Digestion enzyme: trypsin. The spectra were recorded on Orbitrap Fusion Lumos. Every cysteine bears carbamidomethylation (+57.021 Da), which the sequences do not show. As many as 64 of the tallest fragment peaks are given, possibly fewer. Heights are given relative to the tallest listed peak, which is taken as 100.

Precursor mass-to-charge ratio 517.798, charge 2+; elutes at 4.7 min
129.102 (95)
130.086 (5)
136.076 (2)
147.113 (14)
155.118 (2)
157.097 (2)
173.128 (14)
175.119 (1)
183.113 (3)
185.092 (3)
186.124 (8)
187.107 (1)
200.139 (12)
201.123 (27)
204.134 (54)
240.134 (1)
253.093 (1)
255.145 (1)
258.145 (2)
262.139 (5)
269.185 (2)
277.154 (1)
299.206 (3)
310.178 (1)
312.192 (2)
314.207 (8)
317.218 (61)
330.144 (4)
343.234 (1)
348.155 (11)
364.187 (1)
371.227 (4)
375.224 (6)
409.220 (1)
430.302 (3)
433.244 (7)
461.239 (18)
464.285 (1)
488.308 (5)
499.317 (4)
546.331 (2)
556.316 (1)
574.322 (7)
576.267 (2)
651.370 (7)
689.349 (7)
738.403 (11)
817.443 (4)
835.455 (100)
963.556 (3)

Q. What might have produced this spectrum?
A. AKPSYLIDK - very strong

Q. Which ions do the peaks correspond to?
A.
147.113	y1
262.139	y2
375.224	y3
488.308	y4
651.370	y5
738.403	y6
835.455	y7
963.556	y8
200.139	b2
129.102	y1-H2O
130.086	y1-NH3
817.443	y7-H2O
183.113	b2-NH3
330.144	internal PSY-H2O
348.155	internal PSY
364.187	internal SYL
461.239	internal PSYL
574.322	internal PSYLI
689.349	internal PSYLID
136.076	imm. Y

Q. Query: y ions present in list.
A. y1, y2, y3, y4, y5, y6, y7 and y8.

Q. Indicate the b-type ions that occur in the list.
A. b2.